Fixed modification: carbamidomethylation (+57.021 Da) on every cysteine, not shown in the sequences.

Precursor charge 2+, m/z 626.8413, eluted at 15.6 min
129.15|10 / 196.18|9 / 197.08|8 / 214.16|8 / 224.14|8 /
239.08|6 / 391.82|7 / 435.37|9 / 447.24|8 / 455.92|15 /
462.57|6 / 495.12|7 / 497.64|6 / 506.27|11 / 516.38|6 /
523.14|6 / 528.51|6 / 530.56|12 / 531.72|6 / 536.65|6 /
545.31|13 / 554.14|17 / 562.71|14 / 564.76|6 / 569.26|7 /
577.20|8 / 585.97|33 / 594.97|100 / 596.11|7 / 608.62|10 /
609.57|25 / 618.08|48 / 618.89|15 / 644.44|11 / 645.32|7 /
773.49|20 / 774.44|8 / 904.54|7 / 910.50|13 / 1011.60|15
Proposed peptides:
1. QLTHENVQRK (prob. 99%)
Elemental formula: C52H89N19O17; Theoretical neutral mass: 1251.6684 Da; Precursor error: -0.3 ppm; Explained intensity: 37%; Backbone bonds with an ion: 5 of 9; Protein's organism: Mus musculus
Annotation: {"y1-H2O": 129.15, "a2": 214.16, "b2-H2O": 224.14, "y7++": 455.92, "y8++": 506.27, "y4": 530.56, "y4 M+1": 531.72, "b9++ or y9-H2O++": 554.14, "precursor-H2O++": 618.08, "y5": 644.44, "y6": 773.49, "y6 M+1": 774.44, "y7": 910.50, "y8": 1011.60}

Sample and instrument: Species sampled: Mus musculus. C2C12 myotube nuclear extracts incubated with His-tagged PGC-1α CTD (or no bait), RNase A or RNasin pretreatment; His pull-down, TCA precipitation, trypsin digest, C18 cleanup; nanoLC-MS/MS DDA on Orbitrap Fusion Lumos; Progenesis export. Digestion: trypsin. MS2 resolution: low (0.5 m/z tolerance).